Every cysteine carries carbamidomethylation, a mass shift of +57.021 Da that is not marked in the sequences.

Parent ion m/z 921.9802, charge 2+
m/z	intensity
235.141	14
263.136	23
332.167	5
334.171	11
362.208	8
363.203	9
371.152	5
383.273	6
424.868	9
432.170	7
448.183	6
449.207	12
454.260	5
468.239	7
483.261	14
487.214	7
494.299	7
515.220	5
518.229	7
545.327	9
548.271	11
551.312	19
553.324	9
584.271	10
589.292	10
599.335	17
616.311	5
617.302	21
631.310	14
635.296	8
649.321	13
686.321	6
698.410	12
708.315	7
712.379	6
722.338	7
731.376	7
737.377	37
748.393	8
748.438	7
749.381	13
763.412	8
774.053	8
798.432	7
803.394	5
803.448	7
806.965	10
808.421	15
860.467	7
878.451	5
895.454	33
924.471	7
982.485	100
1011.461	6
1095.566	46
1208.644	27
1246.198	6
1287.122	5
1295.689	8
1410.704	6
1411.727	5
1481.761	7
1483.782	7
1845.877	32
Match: VYVADSLISSAGEGLFSK
Match confidence: almost certain, 99%
Explained intensity: 52%
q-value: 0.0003
Protein's organism: Mus musculus
Precursor neutral mass: 1841.946 Da
Residues whose order the peaks leave open: V1-Y2, G12-E13, L15-K18
Peak identities: 494.30 y4, 551.31 y5 +G, 737.38 y7 +GE, 808.42 y8 +A, 895.45 y9 +S, 982.49 y10 +S, 1095.57 y11 +I, 1208.64 y12 +L, 1295.69 y13 +S, 1410.70 y14 +D, 1481.76 y15 +A, 263.14 b2 +VY, 362.21 b3 +V, 548.27 b5 +AD, 635.30 b6 +S, 748.39 b7 +L, 363.20 y3-18, 617.30 b6-18, 235.14 a2

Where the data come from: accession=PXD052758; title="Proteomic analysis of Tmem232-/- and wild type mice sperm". Organism(s): Mus musculus. Experimental condition: material: sperm from caudal epididymis; time: 8 weeks old; multiplexed genotypes: Tmem232 knockout and wild type. Proteins were subjected to digestion with trypsin. Source instrument: timsTOF Pro. Fragment peaks have been charge-reduced to 1+ wherever their charge could be determined.